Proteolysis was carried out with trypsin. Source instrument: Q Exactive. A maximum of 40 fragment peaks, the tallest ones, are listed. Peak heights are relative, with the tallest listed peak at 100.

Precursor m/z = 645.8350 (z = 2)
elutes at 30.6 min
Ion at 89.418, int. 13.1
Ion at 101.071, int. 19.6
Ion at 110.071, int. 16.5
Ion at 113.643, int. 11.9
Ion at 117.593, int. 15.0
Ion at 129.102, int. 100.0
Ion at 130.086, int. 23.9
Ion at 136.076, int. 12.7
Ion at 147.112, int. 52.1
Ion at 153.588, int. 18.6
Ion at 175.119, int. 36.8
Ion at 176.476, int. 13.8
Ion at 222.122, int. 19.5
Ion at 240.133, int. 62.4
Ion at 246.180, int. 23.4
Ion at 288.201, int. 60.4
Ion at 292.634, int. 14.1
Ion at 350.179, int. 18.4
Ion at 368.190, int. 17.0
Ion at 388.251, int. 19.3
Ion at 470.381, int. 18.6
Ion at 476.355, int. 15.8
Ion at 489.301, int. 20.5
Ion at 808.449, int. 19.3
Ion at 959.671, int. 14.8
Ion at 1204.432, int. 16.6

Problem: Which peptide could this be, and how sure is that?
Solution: [Gln->pyro-Glu]-QKQDGYVTAAVK
Match confidence: 99%

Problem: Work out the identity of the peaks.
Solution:
- 101.07: imm(Q)
- 129.10: y1-H2O
- 130.09: y1-NH3
- 136.08: imm(Y)
- 147.11: y1
- 222.12: b2-H2O
- 240.13: b2
- 246.18: y2
- 350.18: b3-H2O
- 368.19: b3
- 388.25: y4
- 489.30: y5
- 808.45: y8